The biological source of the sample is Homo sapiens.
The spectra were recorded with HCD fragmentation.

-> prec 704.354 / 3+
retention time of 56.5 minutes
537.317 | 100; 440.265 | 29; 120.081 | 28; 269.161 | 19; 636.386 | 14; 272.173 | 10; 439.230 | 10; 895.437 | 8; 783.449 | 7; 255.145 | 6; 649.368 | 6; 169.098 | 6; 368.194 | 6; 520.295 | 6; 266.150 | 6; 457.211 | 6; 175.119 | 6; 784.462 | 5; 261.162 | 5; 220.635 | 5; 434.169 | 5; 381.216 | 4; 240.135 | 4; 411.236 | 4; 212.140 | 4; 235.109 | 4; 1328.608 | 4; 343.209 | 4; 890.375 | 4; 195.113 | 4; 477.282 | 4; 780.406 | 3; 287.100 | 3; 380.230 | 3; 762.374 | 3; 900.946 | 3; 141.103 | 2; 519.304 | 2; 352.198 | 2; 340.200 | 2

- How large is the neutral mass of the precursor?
  2110.040 Da [(m/z − 1.00728) × 3].

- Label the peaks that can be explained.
  537.317 y5, 440.265 y4, 120.081 imm F, 269.161 y5++, 636.386 y6, 272.173 y2, 439.230 b6, 895.437 b10, 783.449 y7, 255.145 y2-NH3, 649.368 b8, 169.098 b2, 368.194 b5, 520.295 y5-NH3, 266.150 internal PPA, 457.211 internal PLMD, 175.119 y1, 220.635 y4++, 434.169 internal DFGN, 240.135 b3, 411.236 a6, 212.140 a3, 1328.608 b14, 343.209 y3, 195.113 internal PP, 780.406 b9, 287.100 internal GND, 900.946 y17++, 141.103 a2, 340.200 a5

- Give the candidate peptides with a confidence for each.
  {"APAAGAPLMDFGNDFVPPAPR": "99%"}